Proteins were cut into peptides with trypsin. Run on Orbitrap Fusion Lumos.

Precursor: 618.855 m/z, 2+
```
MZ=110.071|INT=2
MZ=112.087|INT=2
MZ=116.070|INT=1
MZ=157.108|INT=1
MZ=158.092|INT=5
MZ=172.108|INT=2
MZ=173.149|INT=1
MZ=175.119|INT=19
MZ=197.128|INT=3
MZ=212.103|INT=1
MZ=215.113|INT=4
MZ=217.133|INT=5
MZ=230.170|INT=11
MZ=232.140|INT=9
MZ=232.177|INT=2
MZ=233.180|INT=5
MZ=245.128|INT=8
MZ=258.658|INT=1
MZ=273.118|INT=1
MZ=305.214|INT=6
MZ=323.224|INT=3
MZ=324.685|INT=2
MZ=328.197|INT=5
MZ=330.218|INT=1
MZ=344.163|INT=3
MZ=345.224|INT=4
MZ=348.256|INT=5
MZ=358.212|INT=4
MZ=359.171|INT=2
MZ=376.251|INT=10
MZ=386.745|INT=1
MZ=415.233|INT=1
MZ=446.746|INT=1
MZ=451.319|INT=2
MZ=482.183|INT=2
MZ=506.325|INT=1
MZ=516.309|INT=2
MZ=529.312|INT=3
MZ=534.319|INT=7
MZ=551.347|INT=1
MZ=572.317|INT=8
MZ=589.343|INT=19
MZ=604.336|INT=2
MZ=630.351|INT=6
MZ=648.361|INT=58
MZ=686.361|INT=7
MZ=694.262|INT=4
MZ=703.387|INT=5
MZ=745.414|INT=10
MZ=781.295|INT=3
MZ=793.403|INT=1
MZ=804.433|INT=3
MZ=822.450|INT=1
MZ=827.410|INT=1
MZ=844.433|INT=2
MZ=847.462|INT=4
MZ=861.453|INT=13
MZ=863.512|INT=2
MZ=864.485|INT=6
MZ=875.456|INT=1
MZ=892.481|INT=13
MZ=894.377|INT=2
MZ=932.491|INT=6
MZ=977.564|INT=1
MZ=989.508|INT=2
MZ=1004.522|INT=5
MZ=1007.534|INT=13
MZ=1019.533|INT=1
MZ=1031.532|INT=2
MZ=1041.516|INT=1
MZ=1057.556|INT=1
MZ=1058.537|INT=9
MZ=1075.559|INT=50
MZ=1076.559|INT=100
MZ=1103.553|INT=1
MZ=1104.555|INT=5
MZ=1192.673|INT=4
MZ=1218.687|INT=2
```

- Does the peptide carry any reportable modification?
  Yes: a TMTpro tag on the N-terminus.

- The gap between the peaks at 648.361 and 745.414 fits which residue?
  A gap of 97.053 fits proline (P), residue mass 97.053.

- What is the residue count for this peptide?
  Peptide length = 9 residues.

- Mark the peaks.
  imm. R-NH3	112.087
y1-H2O	157.108
y1-NH3	158.092
y1	175.119
internal NP	212.103
y2-NH3	215.113
internal PF-CO	217.133
y2	232.140
internal PF	245.128
internal GTN	273.118
cleaved tag	305.214
y3-NH3	328.197
y3	345.224
a1	348.256
internal PFI	358.212
internal NPF	359.171
b1	376.251
internal PFIG	415.233
a3	506.325
b3-H2O	516.309
b3	534.319
y5-NH3	572.317
y5	589.343
b4-H2O	630.351
b4	648.361
y6-NH3	686.361
y6	703.387
b5	745.414
y7	804.433
y8-NH3	844.433
y8	861.453
a6	864.485
b6-NH3	875.456
b6	892.481

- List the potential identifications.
  [+304.2071]-AGTNPFIGR (99%)

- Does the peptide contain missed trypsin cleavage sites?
  There are none.

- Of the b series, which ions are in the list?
  b1, b3, b4, b5 and b6.

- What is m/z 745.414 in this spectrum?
  The peak at m/z 745.414 is the ion b5, which here means the first 5 residues (AGTNP), charge 1+.

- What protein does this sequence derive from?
  SPARC-related modular calcium-binding protein 1 (Smoc1, Q8BLY1), residues 453 to 461.